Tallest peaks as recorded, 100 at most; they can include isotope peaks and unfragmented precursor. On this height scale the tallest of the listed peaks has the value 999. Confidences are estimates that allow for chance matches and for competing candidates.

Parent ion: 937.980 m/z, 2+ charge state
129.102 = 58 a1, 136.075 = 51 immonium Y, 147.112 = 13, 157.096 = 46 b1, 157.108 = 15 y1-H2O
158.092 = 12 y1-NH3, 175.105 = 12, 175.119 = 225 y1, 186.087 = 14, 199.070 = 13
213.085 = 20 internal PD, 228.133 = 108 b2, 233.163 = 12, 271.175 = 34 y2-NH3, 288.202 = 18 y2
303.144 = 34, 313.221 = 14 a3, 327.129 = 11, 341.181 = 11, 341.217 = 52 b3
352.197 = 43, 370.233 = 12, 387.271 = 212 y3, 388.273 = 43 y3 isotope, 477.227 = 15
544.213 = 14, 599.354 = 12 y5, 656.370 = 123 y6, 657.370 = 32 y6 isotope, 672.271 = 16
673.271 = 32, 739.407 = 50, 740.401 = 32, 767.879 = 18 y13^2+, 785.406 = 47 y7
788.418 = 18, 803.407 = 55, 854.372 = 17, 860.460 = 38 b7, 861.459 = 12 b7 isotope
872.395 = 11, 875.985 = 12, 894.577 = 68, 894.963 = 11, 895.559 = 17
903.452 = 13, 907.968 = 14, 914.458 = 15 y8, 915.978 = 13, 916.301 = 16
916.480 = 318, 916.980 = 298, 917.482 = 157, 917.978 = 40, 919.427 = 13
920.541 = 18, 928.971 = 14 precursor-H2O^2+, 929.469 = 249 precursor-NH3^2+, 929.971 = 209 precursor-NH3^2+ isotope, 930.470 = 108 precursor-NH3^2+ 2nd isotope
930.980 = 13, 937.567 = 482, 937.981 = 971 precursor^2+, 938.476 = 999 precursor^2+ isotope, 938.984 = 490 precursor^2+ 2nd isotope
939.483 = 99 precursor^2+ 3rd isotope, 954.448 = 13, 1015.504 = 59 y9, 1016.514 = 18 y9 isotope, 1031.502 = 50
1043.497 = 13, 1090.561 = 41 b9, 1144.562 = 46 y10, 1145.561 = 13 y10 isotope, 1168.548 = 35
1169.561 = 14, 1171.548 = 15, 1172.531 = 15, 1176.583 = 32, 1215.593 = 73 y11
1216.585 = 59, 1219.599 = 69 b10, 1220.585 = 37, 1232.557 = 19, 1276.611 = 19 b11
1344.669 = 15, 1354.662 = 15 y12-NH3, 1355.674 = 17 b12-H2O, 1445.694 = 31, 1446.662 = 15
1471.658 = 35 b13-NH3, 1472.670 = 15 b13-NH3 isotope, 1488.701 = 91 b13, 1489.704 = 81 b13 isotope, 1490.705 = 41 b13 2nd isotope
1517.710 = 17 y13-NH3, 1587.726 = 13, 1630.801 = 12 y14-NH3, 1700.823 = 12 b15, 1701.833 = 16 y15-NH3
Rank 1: [+43.0058]-LAIYRAETEEGPDVLR (99%)
Calculated mass: 1873.9534 Da
Share of listed intensity explained: 69%
Bond coverage: 13 of 15
Protein's organism: Homo sapiens
Precursor neutral mass: 1873.945 Da

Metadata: Sample species: Homo sapiens. Recorded for this sample: material: lung tissue; clinical group: lung squamous cell carcinoma tumor; method: label-free LC-MS/MS, Q Exactive, basic reversed-phase fractionation; fraction: bRPLC fraction 11. The enzyme used for digestion was trypsin. These are HCD spectra.